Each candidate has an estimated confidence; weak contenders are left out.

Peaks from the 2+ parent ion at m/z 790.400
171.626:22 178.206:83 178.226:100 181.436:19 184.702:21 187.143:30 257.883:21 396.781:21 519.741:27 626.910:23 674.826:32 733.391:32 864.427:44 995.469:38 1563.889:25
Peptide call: TLQK(gg)MMASGLTER
Assignment confidence: good, 90%
Modifications: a diglycine remnant of ubiquitin on K4; Calculated monoisotopic mass: 1578.7858 Da; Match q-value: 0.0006; Protein match: ATP-binding cassette sub-family F member 2 (ABCF2, Q9UG63); Location: 362-374; Observed mass: 1578.785 Da; Order not shown by the fragments: T1-K4, A7-R13
Assignments: 187.143 -> a2, 674.826 -> y11-NH3 2+, 733.391 -> y7, 864.427 -> y8, 995.469 -> y9

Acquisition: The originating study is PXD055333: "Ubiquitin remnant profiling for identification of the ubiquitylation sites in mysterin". Origin (species): Homo sapiens. Experimental condition: strain: HEK293T; material: cells; genotype: mysterin RING finger and RZ finger mutant (H4014N/H4509A) overexpression; extract: K-ε-GG ubiquitin remnant peptide enrichment. Proteins were cut into peptides with trypsin. Note that the data were acquired on Orbitrap Fusion Lumos with HCD fragmentation.